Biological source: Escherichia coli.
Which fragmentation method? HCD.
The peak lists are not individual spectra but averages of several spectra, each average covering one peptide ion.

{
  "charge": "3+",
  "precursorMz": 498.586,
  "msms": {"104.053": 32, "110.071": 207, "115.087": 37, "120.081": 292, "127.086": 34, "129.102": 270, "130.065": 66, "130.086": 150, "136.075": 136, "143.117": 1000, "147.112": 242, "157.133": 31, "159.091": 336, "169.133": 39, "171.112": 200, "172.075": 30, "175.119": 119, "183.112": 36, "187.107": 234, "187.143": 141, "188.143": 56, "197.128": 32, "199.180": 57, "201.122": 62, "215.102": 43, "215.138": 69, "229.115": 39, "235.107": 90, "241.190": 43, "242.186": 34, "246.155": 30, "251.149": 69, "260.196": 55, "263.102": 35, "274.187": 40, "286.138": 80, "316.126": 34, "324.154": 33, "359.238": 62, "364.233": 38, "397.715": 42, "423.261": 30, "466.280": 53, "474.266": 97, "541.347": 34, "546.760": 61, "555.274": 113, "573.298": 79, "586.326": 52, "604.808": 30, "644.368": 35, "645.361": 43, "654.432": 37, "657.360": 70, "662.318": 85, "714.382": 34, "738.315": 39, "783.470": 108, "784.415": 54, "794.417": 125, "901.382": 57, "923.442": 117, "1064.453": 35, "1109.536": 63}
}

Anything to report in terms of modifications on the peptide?
None.

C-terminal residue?
Lysine (K).

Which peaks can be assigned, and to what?
147.112 → y(1)+ +K
260.196 → y(2)+ +L
423.261 → y(3)+ +Y
586.326 → y(4)+ +Y
657.360 → y(5)+ +A
794.417 → y(6)+ +H
397.715 → y(6)++
1109.536 → y(8)+ +WE
555.274 → y(8)++
604.808 → y(9)++ +V
662.318 → y(10)++ +D
171.112 → b(2)+ +GL
286.138 → b(3)+ +D
129.102 → y(1)-H2O+
130.086 → y(1)-NH3+
242.186 → y(2)-H2O+
546.760 → y(8)-NH3++
143.117 → a(2)+
187.107 → int(DV-CO)
201.122 → int(LD-CO)
215.102 → int(DV)
229.115 → int(LD)
235.107 → int(AY)
316.126 → int(WE)
110.071 → Imm-H
136.075 → Imm-Y
159.091 → Imm-W

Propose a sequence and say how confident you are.
1) GLDVWEHAYYLK	0.99